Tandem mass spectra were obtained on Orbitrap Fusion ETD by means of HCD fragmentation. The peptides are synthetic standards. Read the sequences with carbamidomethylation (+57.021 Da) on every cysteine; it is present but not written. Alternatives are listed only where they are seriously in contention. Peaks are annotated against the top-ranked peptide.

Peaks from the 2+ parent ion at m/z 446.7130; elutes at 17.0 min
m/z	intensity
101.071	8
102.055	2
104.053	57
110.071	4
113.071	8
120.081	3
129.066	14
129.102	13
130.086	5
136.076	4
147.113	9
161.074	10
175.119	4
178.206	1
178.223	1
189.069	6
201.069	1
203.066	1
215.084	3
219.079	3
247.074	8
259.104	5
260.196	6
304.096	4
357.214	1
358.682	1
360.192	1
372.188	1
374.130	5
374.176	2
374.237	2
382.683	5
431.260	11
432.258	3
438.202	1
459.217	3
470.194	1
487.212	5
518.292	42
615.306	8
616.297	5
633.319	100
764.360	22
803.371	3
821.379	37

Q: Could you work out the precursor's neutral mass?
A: M = (m/z − 1.00728) × 2 = 891.411 Da.

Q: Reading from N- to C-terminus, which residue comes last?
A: K, lysine.

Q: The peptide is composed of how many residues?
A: Length: 9 residues.

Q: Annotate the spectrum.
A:
mz,ion
147.113,y1
260.196,y2
374.237,y3
431.260,y4
518.292,y5
633.319,y6
764.360,y7
382.683,y7(2+)
821.379,y8
129.066,b2
129.102,y1-H2O
130.086,y1-NH3
357.214,y3-NH3
615.306,y6-H2O
616.297,y6-NH3
803.371,y8-H2O
101.071,a2
438.202,precursor-NH3(2+)
161.074,int. GM-CO
189.069,int. GM
203.066,int. DS
219.079,int. MD-CO
247.074,int. MD
259.104,int. SGN
304.096,int. GMD
372.188,int. SGNL
374.130,int. DSGN
104.053,immonium M
432.258,y4 iso1

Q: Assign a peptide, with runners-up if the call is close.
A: AGMDSGNLK (confidence 99%)

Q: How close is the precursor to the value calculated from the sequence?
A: theoretical_mz=446.7133; error=-0.6 ppm.

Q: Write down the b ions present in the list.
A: b2.

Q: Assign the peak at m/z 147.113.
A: m/z 147.113 is identified as y1, representing the last residue (K), charge 1+.